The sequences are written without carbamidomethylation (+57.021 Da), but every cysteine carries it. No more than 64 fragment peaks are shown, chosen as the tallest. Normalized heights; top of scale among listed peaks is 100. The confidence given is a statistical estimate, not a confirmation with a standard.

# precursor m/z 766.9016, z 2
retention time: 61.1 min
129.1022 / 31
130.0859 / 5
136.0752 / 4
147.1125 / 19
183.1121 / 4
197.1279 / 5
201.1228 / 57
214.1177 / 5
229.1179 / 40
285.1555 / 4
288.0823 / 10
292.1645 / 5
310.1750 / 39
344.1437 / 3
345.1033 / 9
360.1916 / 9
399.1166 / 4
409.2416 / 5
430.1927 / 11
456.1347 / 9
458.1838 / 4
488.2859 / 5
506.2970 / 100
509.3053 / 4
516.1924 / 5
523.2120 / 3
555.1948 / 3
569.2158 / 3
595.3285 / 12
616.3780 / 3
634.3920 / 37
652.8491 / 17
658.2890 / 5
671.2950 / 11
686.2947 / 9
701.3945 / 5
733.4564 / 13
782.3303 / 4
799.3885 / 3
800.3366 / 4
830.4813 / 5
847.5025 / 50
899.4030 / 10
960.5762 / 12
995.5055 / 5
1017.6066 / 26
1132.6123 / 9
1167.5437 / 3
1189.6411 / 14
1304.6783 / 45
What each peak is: y4 at 506.2970, a2 at 201.1228, y7 at 847.5025, y12 at 1304.6783, b2 at 229.1179, y2 at 310.1750, y5 at 634.3920, y1-H2O at 129.1022, y9 at 1017.6066, y1 at 147.1125, y12²⁺ at 652.8491, y11 at 1189.6411, y6 at 733.4564, y8 at 960.5762, y11²⁺ at 595.3285, internal N[+0.9840]GD at 288.0823, b9 at 899.4030, internal PVY at 360.1916, b7 at 686.2947, internal N[+0.9840]GDG at 345.1033, y4-H2O at 488.2859, internal NV at 214.1177, y2-H2O at 292.1645, internal PV at 197.1279, y3 at 409.2416, y1-NH3 at 130.0859, b5 at 516.1924, y7-NH3 at 830.4813, b8-H2O at 782.3303, imm(Y) at 136.0752, b8 at 800.3366, internal GIN at 285.1555, y9²⁺ at 509.3053, b6-H2O at 555.1948, b3 at 344.1437
Top hit: VEN[+0.9840]GDGINVKPVYK
Assignment confidence: tentative, 50%
Alternatives: VEN[+0.9840]GDGLNVKPVYK - tentative, 50%
Leucine and isoleucine cannot be told apart here.
Measured neutral mass: 1531.789 Da

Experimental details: Cleaved with trypsin. Analysis was carried out on Q Exactive Plus.